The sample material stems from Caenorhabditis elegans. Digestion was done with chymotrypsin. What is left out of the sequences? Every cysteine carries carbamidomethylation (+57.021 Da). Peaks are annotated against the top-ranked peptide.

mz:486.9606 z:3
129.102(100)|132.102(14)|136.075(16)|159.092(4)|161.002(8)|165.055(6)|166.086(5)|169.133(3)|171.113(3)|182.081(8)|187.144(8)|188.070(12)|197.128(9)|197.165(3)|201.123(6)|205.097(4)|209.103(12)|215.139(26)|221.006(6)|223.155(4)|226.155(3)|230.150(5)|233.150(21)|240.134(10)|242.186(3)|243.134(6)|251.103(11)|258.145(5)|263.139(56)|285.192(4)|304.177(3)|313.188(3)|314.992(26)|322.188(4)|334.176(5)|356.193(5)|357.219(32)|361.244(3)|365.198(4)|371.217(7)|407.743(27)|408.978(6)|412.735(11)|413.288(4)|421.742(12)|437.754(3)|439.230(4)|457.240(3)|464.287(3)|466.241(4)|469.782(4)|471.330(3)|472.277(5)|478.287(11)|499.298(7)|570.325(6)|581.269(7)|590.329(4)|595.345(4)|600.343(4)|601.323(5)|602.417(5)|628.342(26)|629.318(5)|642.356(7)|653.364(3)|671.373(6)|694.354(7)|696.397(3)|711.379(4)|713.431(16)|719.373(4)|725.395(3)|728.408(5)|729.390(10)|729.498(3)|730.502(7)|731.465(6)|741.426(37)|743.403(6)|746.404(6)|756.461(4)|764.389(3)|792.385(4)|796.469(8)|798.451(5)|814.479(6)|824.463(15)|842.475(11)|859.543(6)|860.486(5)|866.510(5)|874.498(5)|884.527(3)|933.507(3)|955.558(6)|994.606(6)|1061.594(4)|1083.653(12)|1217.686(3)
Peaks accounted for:
y2	263.139
y1	166.086
y3	334.176
y11-H2O^2+	600.343
y6	719.373
y9	1061.594
y5	590.329
b2	242.186
y8	933.507
y11	1217.686
Peptide call: IKGVKTIEKQAPF
Assignment confidence: 90%
Also possible: nothing close
Mods: none | Calculated mass: 1457.8606 Da | Share of listed intensity explained: 10% | Bonds covered: 8 of 12 | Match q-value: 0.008 | Source protein: Probable arginine kinase F46H5.3 (F46H5.3, Q10454) | Location: 288-300 | Precursor neutral mass: 1457.860 Da